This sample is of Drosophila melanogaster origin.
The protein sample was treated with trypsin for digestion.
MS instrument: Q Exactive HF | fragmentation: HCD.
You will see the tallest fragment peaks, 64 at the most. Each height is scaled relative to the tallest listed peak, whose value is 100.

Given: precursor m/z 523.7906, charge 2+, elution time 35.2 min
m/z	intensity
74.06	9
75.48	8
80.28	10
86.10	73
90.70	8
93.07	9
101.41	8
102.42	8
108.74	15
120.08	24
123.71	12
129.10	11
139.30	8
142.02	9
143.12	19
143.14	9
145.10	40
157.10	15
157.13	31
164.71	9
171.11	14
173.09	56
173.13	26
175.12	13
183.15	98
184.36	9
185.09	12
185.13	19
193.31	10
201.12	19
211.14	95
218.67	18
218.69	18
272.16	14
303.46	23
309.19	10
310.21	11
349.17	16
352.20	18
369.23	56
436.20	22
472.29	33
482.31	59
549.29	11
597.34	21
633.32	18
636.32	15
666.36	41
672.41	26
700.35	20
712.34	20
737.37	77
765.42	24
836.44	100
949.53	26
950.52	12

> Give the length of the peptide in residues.
10 amino acid residues.

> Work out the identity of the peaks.
y_3 +SDK at 349.17 | y_4 +S at 436.20 | y_5 +L at 549.29 | y_6 +S at 636.32 | y_7 +T at 737.37 | y_8 +V at 836.44 | y_9 +L at 949.53 | b_2 +PL at 211.14 | b_3 +V at 310.21 | y_1-H2O at 129.10 | a_2 at 183.15 | T immonium at 74.06 | L/I immonium at 86.10

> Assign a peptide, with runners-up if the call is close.
PLVTSLSSDK
Confidence: very strong
Runners-up: n/a

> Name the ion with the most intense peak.
Peak at m/z 836.44, assigned y_8: the last 8 residues (VTSLSSDK), charge 1+.

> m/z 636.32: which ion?
Ion y_6 is the peak at m/z 636.32: the last 6 residues (SLSSDK), charge 1+.